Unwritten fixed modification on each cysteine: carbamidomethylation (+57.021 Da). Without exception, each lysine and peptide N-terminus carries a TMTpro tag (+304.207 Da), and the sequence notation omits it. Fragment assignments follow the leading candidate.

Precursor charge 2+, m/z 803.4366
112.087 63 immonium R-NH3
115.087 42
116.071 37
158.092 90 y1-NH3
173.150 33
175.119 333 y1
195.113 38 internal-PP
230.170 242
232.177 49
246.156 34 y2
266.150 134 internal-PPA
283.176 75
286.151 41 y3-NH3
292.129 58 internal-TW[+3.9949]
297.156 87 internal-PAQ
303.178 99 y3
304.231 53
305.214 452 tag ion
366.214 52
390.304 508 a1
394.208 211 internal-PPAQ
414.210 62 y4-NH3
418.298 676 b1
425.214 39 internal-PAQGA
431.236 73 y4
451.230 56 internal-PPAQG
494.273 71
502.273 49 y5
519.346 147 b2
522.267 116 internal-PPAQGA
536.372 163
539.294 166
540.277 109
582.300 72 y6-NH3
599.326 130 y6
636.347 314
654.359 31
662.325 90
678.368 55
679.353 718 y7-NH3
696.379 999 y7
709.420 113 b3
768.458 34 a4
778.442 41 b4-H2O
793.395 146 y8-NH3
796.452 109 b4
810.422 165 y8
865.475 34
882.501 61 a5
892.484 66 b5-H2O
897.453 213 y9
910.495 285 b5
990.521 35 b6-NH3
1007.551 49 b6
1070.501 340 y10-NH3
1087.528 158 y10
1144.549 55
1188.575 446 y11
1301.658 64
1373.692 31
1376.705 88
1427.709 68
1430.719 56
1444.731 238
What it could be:
1. ITW[+3.9949]SNPPAQGAR | very likely
PTMs: oxidation to kynurenine on W3 | Molecular formula: C64[13C]7H113N19[15N]2O21 | Error: -0.6 ppm | Explained intensity: 77% | Backbone bonds with an ion: 11 of 11 | Protein's organism: Homo sapiens | Neutral mass: 1604.859 Da

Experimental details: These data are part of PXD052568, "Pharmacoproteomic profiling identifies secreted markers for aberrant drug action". Sample from Homo sapiens. The peptides come from proteins digested with trypsin.